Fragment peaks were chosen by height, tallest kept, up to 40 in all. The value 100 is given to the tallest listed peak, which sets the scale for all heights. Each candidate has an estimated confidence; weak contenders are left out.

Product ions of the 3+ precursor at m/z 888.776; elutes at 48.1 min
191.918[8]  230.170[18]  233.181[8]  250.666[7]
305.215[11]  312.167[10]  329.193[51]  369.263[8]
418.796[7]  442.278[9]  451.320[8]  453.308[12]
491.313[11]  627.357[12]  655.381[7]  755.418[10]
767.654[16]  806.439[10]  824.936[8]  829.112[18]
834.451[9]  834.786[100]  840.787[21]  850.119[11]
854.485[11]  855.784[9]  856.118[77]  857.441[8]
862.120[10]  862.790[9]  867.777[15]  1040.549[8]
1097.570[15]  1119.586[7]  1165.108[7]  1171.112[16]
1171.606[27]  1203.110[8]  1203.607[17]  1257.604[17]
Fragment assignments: y3 +PGR 329.193, y4 +I 442.278, y6 +GQ 627.357, y7 +Q 755.418, y8 +V 854.485, y10 +GE 1040.549, y11 +G 1097.570, y12 +C(cam) 1257.604, b1++ +(tmtpro)-K(tmtpro) 369.263, b2++ +V 418.796, y3-NH3 312.167, b3-H3PO4++ 453.308, b6-H3PO4++ 655.381, b15-H3PO4++ 1119.586, p-H3PO4+++ 856.118, whole tag 305.215
Peptide: (tmtpro)-K(tmtpro)VS(ph)M(ox)EQC(cam)GGEVQGQIPGR (99%)
Modifications: a TMTpro tag on the N-terminus, a TMTpro tag on K1, phosphorylation on S3, oxidation on M4 and carbamidomethylation on C7 | Calculated mass: 2663.3058 Da | Share of listed intensity explained: 42% | Bond coverage: 10 of 17 | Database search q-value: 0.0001 | Neutral mass: 2663.306 Da

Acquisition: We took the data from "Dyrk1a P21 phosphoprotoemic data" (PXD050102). The sample material stems from Mus musculus. Recorded for this sample: material: whole brain; time: postnatal day 21; extract: phosphopeptide immunoaffinity enrichment. The protease here was trypsin. MS2 spectra: HCD, acquired on Orbitrap Fusion.